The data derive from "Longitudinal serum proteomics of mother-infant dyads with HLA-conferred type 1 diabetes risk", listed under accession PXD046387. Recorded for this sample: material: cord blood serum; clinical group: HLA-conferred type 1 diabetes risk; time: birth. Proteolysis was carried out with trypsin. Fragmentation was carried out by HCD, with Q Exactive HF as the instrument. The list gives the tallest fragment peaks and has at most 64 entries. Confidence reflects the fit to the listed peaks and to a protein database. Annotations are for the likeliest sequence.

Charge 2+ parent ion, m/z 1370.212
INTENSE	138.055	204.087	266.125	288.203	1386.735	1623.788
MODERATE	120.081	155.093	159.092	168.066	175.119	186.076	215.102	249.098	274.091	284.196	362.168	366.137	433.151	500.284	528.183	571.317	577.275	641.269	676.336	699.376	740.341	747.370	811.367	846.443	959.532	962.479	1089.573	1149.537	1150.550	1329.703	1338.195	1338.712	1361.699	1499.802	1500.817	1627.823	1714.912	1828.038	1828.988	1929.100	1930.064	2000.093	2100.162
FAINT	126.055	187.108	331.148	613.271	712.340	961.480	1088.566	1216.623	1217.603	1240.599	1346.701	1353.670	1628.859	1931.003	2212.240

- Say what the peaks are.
  120.081 imm(F); 175.119 y1; 249.098 b2-NH3; 266.125 b2; 284.196 internal LVA; 288.203 y2; 500.284 y4; 528.183 b4; 571.317 y5; 577.275 b5-CH4SO; 613.271 a5; 641.269 b5; 676.336 b6-CH4SO; 699.376 y6; 712.340 a6; 740.341 b6; 811.367 b7; 846.443 y7; 959.532 y8; 1088.566 y9; 1089.573 y9 M+1; 1216.623 y10; 1217.603 b22-H2O^2+; 1240.599 b11; 1329.703 y11; 1346.701 b13-CH4SO; 1353.670 b12; 1361.699 p-NH3^2+; 1386.735 y12; 1499.802 y13; 1500.817 y13 M+1; 1714.912 y15; 2000.093 y18; 2212.240 y20

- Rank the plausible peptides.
  HQM(ox)DLVATLSQLGLQELFQAPDLR
Estimated probability: 99%
Other possibilities: n/a

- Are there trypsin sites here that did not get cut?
  None present.

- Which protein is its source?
  Alpha-2-antiplasmin (SERPINF2, P08697), residues 343 to 366.

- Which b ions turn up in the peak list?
  b2, b4, b5, b6, b7, b11 and b12.